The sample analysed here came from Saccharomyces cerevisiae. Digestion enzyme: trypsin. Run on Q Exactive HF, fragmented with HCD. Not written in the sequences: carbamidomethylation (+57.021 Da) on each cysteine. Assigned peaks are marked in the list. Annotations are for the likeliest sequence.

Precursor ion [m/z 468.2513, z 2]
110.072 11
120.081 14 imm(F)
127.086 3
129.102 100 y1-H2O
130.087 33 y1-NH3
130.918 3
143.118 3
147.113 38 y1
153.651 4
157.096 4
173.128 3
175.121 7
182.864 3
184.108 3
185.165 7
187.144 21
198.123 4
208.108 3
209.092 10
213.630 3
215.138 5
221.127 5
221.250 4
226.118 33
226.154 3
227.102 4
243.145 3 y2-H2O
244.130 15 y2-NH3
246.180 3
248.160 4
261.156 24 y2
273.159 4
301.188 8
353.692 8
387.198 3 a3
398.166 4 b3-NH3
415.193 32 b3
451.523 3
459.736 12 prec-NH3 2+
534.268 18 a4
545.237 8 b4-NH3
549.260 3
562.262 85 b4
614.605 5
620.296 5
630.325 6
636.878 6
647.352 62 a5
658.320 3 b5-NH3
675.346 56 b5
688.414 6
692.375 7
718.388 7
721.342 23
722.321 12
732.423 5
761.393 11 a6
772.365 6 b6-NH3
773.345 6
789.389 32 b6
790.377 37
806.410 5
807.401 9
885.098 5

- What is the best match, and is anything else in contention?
  REEFINK (very likely, 95%)

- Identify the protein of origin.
  Large ribosomal subunit protein uL30A (RPL7A, P05737), residues 232 to 238 (not unique: other genes encoding it, 1).

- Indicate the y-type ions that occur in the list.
  y1 and y2.

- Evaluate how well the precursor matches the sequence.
  Theory gives m/z 468.2509; the error is then +0.9 ppm.

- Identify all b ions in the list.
  b3, b4, b5 and b6.